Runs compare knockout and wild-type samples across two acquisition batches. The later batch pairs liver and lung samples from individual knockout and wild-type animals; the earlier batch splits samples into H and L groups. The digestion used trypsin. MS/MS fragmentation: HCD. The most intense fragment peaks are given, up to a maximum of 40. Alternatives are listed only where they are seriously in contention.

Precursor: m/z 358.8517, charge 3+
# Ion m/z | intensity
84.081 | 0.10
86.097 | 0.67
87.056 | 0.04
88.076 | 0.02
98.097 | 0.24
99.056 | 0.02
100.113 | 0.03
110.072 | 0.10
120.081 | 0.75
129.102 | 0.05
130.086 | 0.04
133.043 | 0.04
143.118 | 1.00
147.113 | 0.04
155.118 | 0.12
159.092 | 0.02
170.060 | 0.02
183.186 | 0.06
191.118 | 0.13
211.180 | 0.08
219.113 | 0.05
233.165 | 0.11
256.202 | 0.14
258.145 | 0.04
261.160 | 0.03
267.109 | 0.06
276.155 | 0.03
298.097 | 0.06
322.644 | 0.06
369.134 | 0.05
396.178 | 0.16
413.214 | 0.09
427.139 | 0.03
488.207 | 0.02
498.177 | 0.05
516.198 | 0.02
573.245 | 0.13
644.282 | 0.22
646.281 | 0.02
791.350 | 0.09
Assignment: (cam)-LIFAC(cam)HEK
P(correct): 0.75
Close rivals: another sequence or form (prob. 0.25)
Measured neutral mass: 1073.533 Da
Assigned peaks: 84.08 [immonium K-NH3]; 86.10 [immonium L/I]; 110.07 [immonium H]; 120.08 [immonium F]; 129.10 [y1-H2O]; 130.09 [y1-NH3]; 133.04 [immonium C(cam)]; 143.12 [a1]; 147.11 [y1]; 191.12 [internal FA-CO]; 219.11 [internal FA]; 233.17 [internal IF-CO]; 256.20 [a2]; 258.15 [y2-H2O]; 261.16 [internal IF]; 267.11 [internal HE]; 276.16 [y2]; 298.10 [internal C(cam)H]; 322.64 [y5^2]; 369.13 [internal AC(cam)H]; 396.18 [y6^2]; 413.21 [y3]; 427.14 [internal C(cam)HE]; 498.18 [internal AC(cam)HE]; 573.25 [y4]; 644.28 [y5]; 791.35 [y6]